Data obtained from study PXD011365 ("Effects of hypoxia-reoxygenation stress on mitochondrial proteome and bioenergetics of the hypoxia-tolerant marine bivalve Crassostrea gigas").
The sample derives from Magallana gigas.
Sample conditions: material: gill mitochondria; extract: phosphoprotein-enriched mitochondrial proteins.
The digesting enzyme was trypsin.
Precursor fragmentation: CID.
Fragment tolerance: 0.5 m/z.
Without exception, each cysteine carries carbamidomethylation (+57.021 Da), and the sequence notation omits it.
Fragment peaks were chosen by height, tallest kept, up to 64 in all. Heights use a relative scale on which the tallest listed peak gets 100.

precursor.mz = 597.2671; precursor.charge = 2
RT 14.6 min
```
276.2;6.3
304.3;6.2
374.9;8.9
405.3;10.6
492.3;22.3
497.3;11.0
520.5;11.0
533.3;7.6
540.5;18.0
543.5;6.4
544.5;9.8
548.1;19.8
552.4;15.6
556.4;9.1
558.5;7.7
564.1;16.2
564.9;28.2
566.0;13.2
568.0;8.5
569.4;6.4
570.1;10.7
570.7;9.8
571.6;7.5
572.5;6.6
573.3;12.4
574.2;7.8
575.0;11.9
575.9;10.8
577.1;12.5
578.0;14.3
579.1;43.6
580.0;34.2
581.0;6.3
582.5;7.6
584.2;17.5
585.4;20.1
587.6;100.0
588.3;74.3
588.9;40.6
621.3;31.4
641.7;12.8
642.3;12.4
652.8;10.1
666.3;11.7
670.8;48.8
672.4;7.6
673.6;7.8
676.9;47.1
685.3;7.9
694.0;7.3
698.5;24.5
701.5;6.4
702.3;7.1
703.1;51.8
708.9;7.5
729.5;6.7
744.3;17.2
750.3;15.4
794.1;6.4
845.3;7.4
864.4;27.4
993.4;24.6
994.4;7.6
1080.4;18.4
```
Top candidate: ISENEESTER (near certain)
Formula: C46H76N14O23
Mass error: -0.9 ppm
Explained intensity: 25%
Bonds covered: 8 of 9
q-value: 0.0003
Measured neutral mass: 1192.520 Da
Explained peaks: y2 = 304.3 | y3 = 405.3 | y4 = 492.3 | y8 2+ = 497.3 | b5 = 573.3 | precursor-H2O 2+ = 588.3 | y5 = 621.3 | b6-NH3 = 685.3 | b6 = 702.3 | y6 = 750.3 | y7 = 864.4 | y8 = 993.4 | y8 13C = 994.4 | y9 = 1080.4